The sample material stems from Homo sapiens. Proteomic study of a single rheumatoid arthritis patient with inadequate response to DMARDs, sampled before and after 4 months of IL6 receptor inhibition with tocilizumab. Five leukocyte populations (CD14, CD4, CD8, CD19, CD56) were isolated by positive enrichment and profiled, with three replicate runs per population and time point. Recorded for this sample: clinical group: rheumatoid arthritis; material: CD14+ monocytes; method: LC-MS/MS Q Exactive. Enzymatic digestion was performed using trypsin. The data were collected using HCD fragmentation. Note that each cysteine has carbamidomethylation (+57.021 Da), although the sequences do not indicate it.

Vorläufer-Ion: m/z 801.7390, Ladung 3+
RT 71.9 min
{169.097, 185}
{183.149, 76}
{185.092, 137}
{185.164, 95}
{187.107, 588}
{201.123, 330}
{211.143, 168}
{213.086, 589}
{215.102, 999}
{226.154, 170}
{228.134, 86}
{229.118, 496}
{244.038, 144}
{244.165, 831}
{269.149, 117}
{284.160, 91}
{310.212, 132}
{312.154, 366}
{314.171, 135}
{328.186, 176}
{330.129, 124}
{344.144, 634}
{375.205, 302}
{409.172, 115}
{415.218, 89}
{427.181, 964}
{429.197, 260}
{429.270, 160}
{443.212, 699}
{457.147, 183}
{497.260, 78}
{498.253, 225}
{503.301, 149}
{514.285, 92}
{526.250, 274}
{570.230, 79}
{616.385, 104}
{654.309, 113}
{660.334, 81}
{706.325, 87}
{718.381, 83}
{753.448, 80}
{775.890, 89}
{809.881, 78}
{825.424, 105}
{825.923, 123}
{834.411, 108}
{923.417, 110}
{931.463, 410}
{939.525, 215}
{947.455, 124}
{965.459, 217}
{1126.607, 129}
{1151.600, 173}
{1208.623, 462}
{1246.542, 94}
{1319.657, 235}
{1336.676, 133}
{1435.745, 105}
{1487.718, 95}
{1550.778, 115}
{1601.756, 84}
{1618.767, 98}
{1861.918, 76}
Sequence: VDIDVPDVDVQGPDWHLKMPK (leaning); alternatively VDIDVPDVN[+0.9840]VQGPDWHLKMPK (doubtful)
Precursor neutral mass: 2402.195 Da
Peaks accounted for, taking the likeliest candidate:
{169.097, 185} (?)
{183.149, 76} (?)
{185.092, 137} (internal PD-CO)
{185.164, 95} (?)
{187.107, 588} (a2+)
{201.123, 330} (internal DI-CO)
{211.143, 168} (?)
{213.086, 589} (internal PD)
{215.102, 999} (b2+)
{226.154, 170} (y2-H2O+)
{228.134, 86} (internal VQ)
{229.118, 496} (internal DI)
{244.038, 144} (?)
{244.165, 831} (y2+)
{269.149, 117} (?)
{284.160, 91} (?)
{310.212, 132} (?)
{312.154, 366} (internal DVP)
{314.171, 135} (internal VDV)
{328.186, 176} (b3+)
{330.129, 124} (internal DVD)
{344.144, 634} (internal DID)
{375.205, 302} (y3+)
{409.172, 115} (?)
{415.218, 89} (a4+)
{427.181, 964} (internal DVPD)
{429.197, 260} (internal DVDV)
{429.270, 160} (?)
{443.212, 699} (b4+)
{457.147, 183} (?)
{497.260, 78} (?)
{498.253, 225} (?)
{503.301, 149} (y4+)
{514.285, 92} (?)
{526.250, 274} (internal PDVDV)
{570.230, 79} (?)
{616.385, 104} (y5+)
{654.309, 113} (internal PDVDVQ)
{660.334, 81} (y11-NH3++)
{706.325, 87} (?)
{718.381, 83} (y12++)
{753.448, 80} (y6+)
{775.890, 89} (y13++)
{809.881, 78} (?)
{825.424, 105} (y14++)
{825.923, 123} (y14++ isotope)
{834.411, 108} (?)
{923.417, 110} (?)
{931.463, 410} (y16++)
{939.525, 215} (y7+)
{947.455, 124} (?)
{965.459, 217} (?)
{1126.607, 129} (?)
{1151.600, 173} (y9+)
{1208.623, 462} (y10+)
{1246.542, 94} (?)
{1319.657, 235} (y11-NH3+)
{1336.676, 133} (y11+)
{1435.745, 105} (y12+)
{1487.718, 95} (?)
{1550.778, 115} (y13+)
{1601.756, 84} (?)
{1618.767, 98} (?)
{1861.918, 76} (y16+)